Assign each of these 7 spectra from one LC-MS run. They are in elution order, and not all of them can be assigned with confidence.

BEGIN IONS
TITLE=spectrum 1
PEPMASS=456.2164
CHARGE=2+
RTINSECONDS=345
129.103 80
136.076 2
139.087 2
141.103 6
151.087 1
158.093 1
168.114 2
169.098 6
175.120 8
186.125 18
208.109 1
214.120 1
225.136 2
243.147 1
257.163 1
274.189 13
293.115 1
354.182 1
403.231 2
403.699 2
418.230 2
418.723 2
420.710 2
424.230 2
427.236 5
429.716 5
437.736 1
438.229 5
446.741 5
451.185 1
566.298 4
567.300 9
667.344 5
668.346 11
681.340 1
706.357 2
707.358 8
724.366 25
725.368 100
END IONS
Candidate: unassigned
Measured neutral mass: 910.418 Da

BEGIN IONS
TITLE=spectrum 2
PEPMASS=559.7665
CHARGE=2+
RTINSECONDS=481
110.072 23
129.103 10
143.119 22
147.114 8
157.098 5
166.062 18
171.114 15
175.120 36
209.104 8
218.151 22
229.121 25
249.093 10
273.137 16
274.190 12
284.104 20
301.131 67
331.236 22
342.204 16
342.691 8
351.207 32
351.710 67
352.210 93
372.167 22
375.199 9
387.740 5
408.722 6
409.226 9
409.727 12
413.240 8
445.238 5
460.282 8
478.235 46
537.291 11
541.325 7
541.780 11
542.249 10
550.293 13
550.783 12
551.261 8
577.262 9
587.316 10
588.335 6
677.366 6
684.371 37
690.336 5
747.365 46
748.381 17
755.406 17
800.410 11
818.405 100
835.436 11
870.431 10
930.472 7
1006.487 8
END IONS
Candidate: YHAGLSDAER - near certain
Backbone bonds with an ion: 6 of 9
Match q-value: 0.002
Protein match: DNA helicase RecQ (DEACI_1288, A0A8S0Y2C7)
Location: 260-269
Protein's organism: Acididesulfobacillus acetoxydans
Measured neutral mass: 1117.518 Da
Residues whose order the peaks leave open: G4-L5, S6-D7, A8-E9
Assignments: immonium H (110.072); y1 (175.120); a2 (273.137); b2 (301.131); b3 (372.167); y3 (375.199); y9^2 (478.235); y5 (577.262); y7 (747.365); y8 (818.405)

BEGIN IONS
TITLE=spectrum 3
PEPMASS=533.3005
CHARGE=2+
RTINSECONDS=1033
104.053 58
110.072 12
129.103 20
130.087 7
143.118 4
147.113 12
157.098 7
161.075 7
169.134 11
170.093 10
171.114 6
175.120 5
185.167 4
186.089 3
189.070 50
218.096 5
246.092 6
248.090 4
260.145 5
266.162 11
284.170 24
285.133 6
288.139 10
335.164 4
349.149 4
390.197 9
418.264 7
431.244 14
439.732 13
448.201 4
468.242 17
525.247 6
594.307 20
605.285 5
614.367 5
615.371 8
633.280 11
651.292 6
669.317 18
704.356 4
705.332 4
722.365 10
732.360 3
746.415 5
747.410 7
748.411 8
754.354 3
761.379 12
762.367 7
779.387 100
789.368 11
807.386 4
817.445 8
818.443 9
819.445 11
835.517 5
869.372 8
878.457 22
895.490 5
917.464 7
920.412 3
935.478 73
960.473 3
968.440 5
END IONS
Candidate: no confident match
Measured neutral mass: 1064.586 Da
Some peaks fit a peptide that may have been co-isolated: MGVGQYFHK/2 at m/z 533.76, with y1 (147.113); b2 (189.070); y2 (284.170); b3 (288.139); y3 (431.244); y4 (594.307); y5 (722.365); y6 (779.387); y7 (878.457); b8 (920.412); y8 (935.478)

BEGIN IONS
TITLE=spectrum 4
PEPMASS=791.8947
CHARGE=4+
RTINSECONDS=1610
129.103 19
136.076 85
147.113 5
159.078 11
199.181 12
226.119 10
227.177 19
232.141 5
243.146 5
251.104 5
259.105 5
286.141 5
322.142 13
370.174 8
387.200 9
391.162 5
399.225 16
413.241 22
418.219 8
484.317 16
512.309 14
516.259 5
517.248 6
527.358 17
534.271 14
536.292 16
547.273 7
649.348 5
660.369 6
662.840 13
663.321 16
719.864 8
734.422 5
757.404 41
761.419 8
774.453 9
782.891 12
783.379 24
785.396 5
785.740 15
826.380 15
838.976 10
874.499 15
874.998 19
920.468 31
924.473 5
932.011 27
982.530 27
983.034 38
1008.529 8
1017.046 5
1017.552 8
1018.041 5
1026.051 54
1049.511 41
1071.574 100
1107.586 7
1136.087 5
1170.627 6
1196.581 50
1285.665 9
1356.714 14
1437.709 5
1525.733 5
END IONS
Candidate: no peptide assigned
Measured neutral mass: 3163.550 Da

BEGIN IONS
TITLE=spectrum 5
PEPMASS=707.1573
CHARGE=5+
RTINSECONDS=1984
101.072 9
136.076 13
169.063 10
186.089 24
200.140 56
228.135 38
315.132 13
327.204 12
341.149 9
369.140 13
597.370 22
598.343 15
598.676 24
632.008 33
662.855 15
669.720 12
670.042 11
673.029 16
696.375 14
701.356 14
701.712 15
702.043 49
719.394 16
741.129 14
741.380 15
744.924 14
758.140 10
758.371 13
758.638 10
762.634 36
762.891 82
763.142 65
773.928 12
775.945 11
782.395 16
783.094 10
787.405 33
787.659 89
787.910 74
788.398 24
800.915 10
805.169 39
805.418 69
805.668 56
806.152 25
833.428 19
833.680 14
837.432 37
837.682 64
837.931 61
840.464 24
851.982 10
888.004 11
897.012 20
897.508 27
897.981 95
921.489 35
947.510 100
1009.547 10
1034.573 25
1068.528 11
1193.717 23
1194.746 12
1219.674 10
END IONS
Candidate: none found
Measured neutral mass: 3530.750 Da

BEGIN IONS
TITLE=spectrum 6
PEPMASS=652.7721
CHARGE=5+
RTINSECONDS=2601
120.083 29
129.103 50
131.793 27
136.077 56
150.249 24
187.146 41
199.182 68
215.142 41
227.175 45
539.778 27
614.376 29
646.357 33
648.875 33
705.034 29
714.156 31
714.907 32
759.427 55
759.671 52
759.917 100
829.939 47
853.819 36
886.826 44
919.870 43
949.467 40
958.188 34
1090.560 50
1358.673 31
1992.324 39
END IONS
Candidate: unassigned
Measured neutral mass: 3258.824 Da

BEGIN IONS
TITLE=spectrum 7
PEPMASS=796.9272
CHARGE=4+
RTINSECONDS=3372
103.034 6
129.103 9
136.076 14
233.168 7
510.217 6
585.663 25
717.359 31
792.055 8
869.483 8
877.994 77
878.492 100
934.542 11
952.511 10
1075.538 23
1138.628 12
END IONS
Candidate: unknown
Measured neutral mass: 3183.680 Da

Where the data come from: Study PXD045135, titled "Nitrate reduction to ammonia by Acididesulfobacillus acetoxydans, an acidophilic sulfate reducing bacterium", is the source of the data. Source species: Acididesulfobacillus acetoxydans. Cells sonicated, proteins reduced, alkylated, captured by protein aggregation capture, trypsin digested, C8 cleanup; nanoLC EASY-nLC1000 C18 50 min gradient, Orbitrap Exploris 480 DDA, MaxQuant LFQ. Digestion: trypsin. Spectra were recorded on Orbitrap Exploris 480 using HCD fragmentation.